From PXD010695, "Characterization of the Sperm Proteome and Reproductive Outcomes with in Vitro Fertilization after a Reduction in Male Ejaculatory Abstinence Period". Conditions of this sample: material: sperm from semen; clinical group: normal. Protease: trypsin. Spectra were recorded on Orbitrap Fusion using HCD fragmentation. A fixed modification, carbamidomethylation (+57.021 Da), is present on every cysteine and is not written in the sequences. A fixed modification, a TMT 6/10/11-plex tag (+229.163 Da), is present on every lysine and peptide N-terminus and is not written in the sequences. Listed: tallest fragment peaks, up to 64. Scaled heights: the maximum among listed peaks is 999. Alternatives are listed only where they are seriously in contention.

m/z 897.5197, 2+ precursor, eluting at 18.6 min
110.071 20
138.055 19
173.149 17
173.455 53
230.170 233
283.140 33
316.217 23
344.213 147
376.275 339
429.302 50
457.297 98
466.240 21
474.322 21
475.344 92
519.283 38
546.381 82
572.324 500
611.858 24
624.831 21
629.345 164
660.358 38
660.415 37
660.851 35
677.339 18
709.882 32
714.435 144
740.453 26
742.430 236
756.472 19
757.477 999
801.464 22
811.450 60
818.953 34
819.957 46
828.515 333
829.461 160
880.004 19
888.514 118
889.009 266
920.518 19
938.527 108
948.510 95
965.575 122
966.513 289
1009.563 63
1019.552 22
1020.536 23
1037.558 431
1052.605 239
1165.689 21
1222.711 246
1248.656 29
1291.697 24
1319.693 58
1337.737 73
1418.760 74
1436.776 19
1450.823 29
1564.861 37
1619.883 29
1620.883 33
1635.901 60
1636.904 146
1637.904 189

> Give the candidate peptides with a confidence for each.
#1 NLDGISHAPNAVK (0.99)

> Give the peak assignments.
y1 376.28 | y2 475.34 | y3 546.38 | y5 757.48 | y6 828.52 | y7 965.58 | y8 1052.61 | y9 1165.69 | y10 1222.71 | y10++ 611.86 | y11 1337.74 | y12 1450.82 | b1 344.21 | b2 457.30 | b3 572.32 | b4 629.35 | b5 742.43 | b6 829.46 | b7 966.51 | b8 1037.56 | b8++ 519.28 | b10 1248.66 | b10++ 624.83 | b11 1319.69 | b12 1418.76 | b12++ 709.88 | y5-NH3 740.45 | b6-H2O 811.45 | b7-H2O 948.51 | b8-H2O 1019.55 | b8-NH3 1020.54 | a1 316.22 | a2 429.30 | a5 714.44 | a6 801.46 | a7 938.53 | a8 1009.56 | a11 1291.70 | precursor-H2O++ 888.51 | precursor-NH3++ 889.01 | int(APN) 283.14 | H immonium 110.07 | intact tag 230.17

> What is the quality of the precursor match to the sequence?
The calculated m/z comes out at 897.5173, for an error of +2.6 ppm.

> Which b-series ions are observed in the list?
b1, b2, b3, b4, b5, b6, b7, b8, b10, b11 and b12.

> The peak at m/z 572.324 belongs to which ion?
The annotation at m/z 572.324 is b3, which stands for the first 3 residues (NLD), charge 1+.

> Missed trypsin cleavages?
Missed sites: 0.